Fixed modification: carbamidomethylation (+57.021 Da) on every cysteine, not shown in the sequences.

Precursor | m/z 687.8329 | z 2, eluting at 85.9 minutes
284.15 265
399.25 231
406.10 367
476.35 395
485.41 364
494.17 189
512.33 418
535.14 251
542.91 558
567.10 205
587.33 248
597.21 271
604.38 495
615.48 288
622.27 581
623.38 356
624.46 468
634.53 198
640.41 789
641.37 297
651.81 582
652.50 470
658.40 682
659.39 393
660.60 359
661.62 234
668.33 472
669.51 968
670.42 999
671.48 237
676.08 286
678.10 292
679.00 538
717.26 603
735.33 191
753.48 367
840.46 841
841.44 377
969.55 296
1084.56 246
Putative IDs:
#1 [Formyl]-VYDESIQLDHK	fairly confident, 90%
PTMs: formylation on the N-terminus | Monoisotopic mass: 1373.6463 Da | Intensity explained: 45% | Protein's organism: Homo sapiens | Measured neutral mass: 1373.651 Da | Order taken from the database: H10-K11
Fragment assignments: 284.15 y2, 399.25 y3, 406.10 b3, 485.41 y8(2+), 512.33 y4, 535.14 b4, 542.91 y9(2+), 622.27 b5, 624.46 y10(2+), 640.41 y5, 641.37 y5 M+1, 679.00 prec-H2O(2+), 735.33 b6, 753.48 y6, 840.46 y7, 841.44 y7 M+1, 969.55 y8, 1084.56 y9

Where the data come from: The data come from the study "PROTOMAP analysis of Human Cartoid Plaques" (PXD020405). Sampled organism(s): Homo sapiens. Recorded for this sample: material: carotid atherosclerotic plaque tissue; clinical group: carotid atherosclerosis; method: SDS-PAGE in-gel tryptic digest, label-free LC-MS/MS; fraction: gel band 1. The peptides result from digestion with trypsin. Method used for fragmentation: CID. Fragment masses are of low resolution, good to about 0.5 m/z.